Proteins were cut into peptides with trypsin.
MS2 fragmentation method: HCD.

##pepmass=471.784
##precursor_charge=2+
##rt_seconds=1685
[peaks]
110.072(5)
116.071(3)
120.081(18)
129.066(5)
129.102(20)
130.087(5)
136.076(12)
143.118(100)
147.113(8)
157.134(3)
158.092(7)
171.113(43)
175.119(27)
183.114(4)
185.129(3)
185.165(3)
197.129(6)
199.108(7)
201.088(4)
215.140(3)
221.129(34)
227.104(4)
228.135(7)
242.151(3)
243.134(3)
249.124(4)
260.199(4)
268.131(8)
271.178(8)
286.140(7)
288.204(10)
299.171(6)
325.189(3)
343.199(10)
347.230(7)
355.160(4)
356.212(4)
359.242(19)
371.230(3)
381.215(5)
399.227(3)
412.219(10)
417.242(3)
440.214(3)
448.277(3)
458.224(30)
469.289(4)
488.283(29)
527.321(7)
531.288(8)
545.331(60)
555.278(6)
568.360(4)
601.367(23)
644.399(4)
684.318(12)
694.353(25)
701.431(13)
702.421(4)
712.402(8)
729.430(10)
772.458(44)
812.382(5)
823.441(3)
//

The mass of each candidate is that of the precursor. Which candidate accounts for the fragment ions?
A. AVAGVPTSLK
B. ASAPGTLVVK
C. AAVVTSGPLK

Choice A, AVAGVPTSLK. The b and y ion matches total 10 for A, 1 for B and 4 for C.

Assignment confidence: 99%
What each peak is:
- y1, 147.113
- y2, 260.199
- y3, 347.230
- y4, 448.277
- y5, 545.331
- y6, 644.399
- y8, 772.458
- b2, 171.113
- b3, 242.151
- b4, 299.171
- y1-H2O, 129.102
- y1-NH3, 130.087
- y5-H2O, 527.321
- a2, 143.118
- a4, 271.178
- int. AG, 129.066
- int. VP, 197.129
- int. PT, 199.108
- int. VAG, 228.135
- int. PTS-H2O, 268.131
- int. PTS, 286.140
- int. AGVP, 325.189
- int. PTSL, 399.227